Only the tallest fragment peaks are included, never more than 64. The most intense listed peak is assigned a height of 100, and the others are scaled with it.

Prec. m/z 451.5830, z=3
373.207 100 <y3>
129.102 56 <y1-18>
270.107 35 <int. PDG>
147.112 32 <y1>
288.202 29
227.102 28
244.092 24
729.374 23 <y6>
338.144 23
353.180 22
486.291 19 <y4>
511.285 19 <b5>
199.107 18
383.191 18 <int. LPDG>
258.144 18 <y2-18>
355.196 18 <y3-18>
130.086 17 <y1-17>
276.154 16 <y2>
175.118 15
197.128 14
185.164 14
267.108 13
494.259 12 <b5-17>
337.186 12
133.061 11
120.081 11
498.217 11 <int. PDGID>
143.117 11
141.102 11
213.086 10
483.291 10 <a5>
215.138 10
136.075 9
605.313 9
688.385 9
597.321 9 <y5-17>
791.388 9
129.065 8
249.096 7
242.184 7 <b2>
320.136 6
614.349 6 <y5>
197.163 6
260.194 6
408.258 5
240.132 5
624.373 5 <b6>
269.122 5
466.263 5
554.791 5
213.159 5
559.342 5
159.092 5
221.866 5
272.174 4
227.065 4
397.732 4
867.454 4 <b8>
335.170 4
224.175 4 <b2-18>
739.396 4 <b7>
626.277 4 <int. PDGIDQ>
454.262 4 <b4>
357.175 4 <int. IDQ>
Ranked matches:
1. KLPDGIDQLPEK (confidence 99%)
Molecular formula: C60H101N15O20 | Intensity explained: 53% | Cleavages seen: 9 of 11 | Protein match: MORC family CW-type zinc finger protein 3 (Morc3, F7BJB9) | Location: 421-432 | Organism: Mus musculus | Stretches of unproven order: K1-L2, P3-D4

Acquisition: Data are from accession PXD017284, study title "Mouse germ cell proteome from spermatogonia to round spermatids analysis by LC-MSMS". In terms of species, the sample is from Mus musculus. The sample: material: male germ cells; fraction: fraction 1. Protein cleavage by trypsin. The mass spectrometer used was Q Exactive HF, with HCD as the fragmentation method.